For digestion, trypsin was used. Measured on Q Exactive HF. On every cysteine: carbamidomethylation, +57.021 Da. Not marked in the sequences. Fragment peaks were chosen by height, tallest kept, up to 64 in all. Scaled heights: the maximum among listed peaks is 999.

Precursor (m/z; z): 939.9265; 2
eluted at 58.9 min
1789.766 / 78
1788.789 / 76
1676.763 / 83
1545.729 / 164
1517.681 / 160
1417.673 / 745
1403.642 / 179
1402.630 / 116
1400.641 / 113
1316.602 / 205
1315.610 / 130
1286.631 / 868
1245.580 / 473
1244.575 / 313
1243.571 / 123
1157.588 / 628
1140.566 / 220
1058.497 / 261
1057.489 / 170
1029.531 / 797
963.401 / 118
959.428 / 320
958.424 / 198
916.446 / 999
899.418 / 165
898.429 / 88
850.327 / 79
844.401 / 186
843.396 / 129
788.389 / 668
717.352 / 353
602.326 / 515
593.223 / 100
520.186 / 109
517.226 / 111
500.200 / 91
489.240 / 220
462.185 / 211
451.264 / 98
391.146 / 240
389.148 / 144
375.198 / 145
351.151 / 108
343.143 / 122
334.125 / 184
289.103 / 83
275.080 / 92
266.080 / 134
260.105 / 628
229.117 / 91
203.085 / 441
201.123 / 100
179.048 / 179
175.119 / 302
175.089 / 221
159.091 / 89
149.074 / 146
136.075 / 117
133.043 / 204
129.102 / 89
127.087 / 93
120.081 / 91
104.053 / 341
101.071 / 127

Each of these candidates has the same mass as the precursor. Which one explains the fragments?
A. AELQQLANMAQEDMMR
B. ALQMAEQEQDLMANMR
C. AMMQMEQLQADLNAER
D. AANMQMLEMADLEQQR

Selected: C, AMMQMEQLQADLNAER. A count of matched b and y ions gives 1 for A, 1 for B, 19 for C and 2 for D.

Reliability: very high, 99%
Annotation:
- 101.071: immonium Q
- 104.053: immonium M
- 175.089: a2
- 175.119: y1
- 201.123: DL-CO internal
- 203.085: b2
- 229.117: DL internal
- 260.105: MQ internal
- 334.125: b3
- 375.198: y3
- 389.148: QME internal
- 391.146: MMQ internal
- 462.185: b4
- 489.240: y4
- 520.186: MQME internal
- 593.223: b5
- 602.326: y5
- 717.352: y6
- 788.389: y7
- 850.327: b7
- 898.429: y8-H2O
- 899.418: y8-NH3
- 916.446: y8
- 963.401: b8
- 1029.531: y9
- 1140.566: y10-NH3
- 1157.588: y10
- 1286.631: y11
- 1400.641: y12-NH3
- 1417.673: y12
- 1545.729: y13
- 1676.763: y14